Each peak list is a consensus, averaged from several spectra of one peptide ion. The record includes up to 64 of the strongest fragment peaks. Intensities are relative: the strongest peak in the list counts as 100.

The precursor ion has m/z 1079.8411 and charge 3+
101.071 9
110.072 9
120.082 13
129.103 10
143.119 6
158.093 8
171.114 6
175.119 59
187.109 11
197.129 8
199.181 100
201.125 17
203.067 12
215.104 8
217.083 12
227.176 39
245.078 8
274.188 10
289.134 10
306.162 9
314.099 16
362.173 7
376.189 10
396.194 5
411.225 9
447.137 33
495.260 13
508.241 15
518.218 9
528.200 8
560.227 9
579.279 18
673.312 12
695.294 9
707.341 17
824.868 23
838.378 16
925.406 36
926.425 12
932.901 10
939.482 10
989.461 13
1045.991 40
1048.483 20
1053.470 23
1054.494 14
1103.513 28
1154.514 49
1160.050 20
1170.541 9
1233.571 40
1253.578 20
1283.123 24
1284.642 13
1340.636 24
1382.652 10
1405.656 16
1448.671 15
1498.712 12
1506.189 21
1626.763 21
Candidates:
1) LLDSEDVFIDLLTDSGTGAVTQSMQAAMMR and a sodium ion in place of a proton (+21.982 Da), position not fixed by the fragments (prob. 99%)
Species: Escherichia coli
Fragment annotation:
| m/z | ion |
|---|---|
| 175.119 | y1 +R |
| 306.162 | y2 +M |
| 508.241 | y4 +AM |
| 579.279 | y5 +A |
| 707.341 | y6 +Q |
| 838.378 | y7 +M |
| 925.406 | y8 +S |
| 1053.470 | y9 +Q |
| 1154.514 | y10 +T |
| 1253.578 | y11 +V |
| 1626.763 | y16 |
| 932.901 | y18^2 +TD[+21.9819] |
| 989.461 | y19^2 +L |
| 1045.991 | y20^2 +L |
| 1103.513 | y21^2 +D |
| 1160.050 | y22^2 +I |
| 1233.571 | y23^2 +F |
| 1283.123 | y24^2 +V |
| 1340.636 | y25^2 +D |
| 1448.671 | y27^2 +SE |
| 1506.189 | y28^2 +D |
| 227.176 | b2 +LL |
| 673.312 | b6 |
| 158.093 | y1-NH3 |
| 289.134 | y2-NH3 |
| 411.225 | b4-H2O |
| 199.181 | a2 |
| 143.119 | internal AV-CO |
| 171.114 | internal AV |
| 187.109 | internal DV-CO |
| 201.125 | internal VT |
| 203.067 | internal DS |
| 215.104 | internal DV |
| 217.083 | internal SE |
| 245.078 | internal ED |
| 362.173 | internal DVF |
| 376.189 | internal FID |
| 447.137 | internal DSED |
| 101.071 | immonium Q |
| 120.082 | immonium F |
| 926.425 | y8 M+1 |

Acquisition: Organism(s): Escherichia coli. Fragmentation mode: HCD.